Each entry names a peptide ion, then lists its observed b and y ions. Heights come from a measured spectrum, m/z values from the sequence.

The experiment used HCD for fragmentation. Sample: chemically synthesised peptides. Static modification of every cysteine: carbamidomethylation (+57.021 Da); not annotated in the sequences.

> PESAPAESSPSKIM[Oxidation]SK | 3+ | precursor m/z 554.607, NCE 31
147.1128 15 y1
227.1026 25 b2
234.1448 7 y2
314.1347 10 b3
381.1802 5 y3
385.1718 16 b4
403.7257 20 y7^2
447.2417 7 y8^2
490.7577 6 y9^2
494.2643 3 y4
553.2617 9 b6
555.2790 100 y10^2
622.3593 2 y5
639.3239 60 y12^2
674.8425 9 y13^2
718.3585 30 y14^2
769.3363 2 b8
782.8798 13 y15^2
806.4440 26 y7
893.4761 7 y8
980.5081 10 y9
1109.5507 3 y10

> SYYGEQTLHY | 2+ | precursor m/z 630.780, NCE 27
182.0812 2 y1
251.1026 47 b2
319.1401 35 y2
414.1660 5 b3
432.2242 8 y3
471.1874 2 b4
505.7325 30 y8^2
533.2719 13 y4
587.2642 3 y9^2
661.3304 12 y5
790.3730 14 y6
847.3945 96 y7
1010.4578 100 y8

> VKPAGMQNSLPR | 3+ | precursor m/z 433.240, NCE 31
136.5895 2 y2^2
175.1190 29 y1
228.1707 21 b2
272.1717 86 y2
292.6649 1 b6^2
325.2234 1 b3
357.6983 1 y6^2
385.2558 34 y3
453.2820 6 b5
457.2317 2 b9^2
472.2878 64 y4
535.7742 23 y10^2
584.3225 9 b6
586.3307 100 y5
599.8217 9 y11^2
712.3810 5 b7
714.3893 21 y6
826.4240 2 b8
845.4298 4 y7
902.4512 27 y8
913.4560 1 b9
973.4884 18 y9
1070.5411 2 y10

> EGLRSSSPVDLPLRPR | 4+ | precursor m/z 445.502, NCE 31
175.1190 4 y1
272.1717 4 y2
319.7085 16 y5^2
354.8855 37 y9^3
376.2505 78 y6^2
433.7640 59 y7^2
483.2982 50 y8^2
531.6459 3 y14^3
531.8246 100 y9^2
550.6530 8 y15^3
575.3406 10 y10^2
618.8566 1 y11^2
630.3206 3 b6
638.4097 11 y5
662.3726 1 y12^2
717.3526 7 b7
751.4937 2 y6
866.5207 2 y7

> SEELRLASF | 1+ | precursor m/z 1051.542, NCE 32
217.0819 13 b2
253.1183 5 y2
346.1245 42 b3
459.2086 16 b4
593.3406 5 y5
615.3097 47 b5
706.4246 100 y6
728.3937 7 b6
799.4308 12 b7
835.4672 40 y7
886.4629 14 b8

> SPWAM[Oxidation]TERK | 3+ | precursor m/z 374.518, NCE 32
147.1128 14 y1
152.1106 18 y2^2
185.0921 41 b2
267.1557 9 y4^2
303.2139 42 y2
340.6734 18 y5^2
371.1714 9 b3
376.1920 58 y6^2
432.2565 41 y3
442.2085 9 b4
469.2317 64 y7^2
517.7581 14 y8^2
533.3042 100 y4
680.3396 64 y5
751.3767 92 y6
937.4560 11 y7

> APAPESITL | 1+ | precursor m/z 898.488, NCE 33
169.0972 68 b2
233.1496 32 y2
240.1343 33 b3
337.1870 13 b4
346.2336 2 y3
433.2657 6 y4
466.2296 34 b5
553.2617 29 b6
562.3083 1 y5
659.3610 100 y6
666.3457 23 b7
730.3981 7 y7
767.3934 7 b8
827.4509 8 y8